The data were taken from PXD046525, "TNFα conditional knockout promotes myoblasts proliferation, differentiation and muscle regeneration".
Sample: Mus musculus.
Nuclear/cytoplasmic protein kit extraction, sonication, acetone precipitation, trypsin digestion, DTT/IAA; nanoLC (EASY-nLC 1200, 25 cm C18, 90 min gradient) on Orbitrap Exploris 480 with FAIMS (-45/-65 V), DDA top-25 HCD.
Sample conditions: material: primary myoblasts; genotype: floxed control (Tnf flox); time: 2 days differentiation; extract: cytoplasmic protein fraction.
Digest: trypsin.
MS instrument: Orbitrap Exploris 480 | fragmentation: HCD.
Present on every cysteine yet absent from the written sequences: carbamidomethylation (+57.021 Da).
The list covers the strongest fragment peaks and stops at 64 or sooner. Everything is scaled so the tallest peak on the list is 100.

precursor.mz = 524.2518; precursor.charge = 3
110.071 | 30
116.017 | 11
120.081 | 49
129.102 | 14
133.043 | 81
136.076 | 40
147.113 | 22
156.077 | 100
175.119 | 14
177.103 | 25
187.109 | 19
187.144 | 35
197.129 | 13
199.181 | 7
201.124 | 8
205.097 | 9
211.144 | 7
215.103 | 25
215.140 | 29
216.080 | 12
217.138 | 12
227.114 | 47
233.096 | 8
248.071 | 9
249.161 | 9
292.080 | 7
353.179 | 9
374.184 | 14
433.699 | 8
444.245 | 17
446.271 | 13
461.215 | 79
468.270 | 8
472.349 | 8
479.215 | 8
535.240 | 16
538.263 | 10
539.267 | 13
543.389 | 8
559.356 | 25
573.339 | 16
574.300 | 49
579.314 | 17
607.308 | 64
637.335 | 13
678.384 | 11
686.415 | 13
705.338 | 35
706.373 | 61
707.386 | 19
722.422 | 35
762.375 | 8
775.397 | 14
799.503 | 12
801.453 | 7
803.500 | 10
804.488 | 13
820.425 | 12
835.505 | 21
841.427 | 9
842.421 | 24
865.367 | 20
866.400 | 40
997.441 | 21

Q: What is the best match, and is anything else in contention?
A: KSDIYVCMISFAH
How sure: almost certain, 99%

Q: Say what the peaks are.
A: 156.077 [y1]; 133.043 [imm C(cam)]; 461.215 [y4]; 607.308 [b5]; 706.373 [b6]; 574.300 [y5]; 120.081 [imm F]; 227.114 [y2]; 136.076 [imm Y]; 866.400 [b7]; 705.338 [y6]; 110.071 [imm H]; 997.441 [b8]; 865.367 [y7]; 444.245 [b4]; 579.314 [a5]; 374.184 [y3]; 678.384 [a6]; 201.124 [IS internal]; 479.215 [SDIY internal]; 292.080 [CM internal]

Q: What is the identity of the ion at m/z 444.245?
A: That's b4 at m/z 444.245, in other words the first 4 residues (KSDI), charge 1+.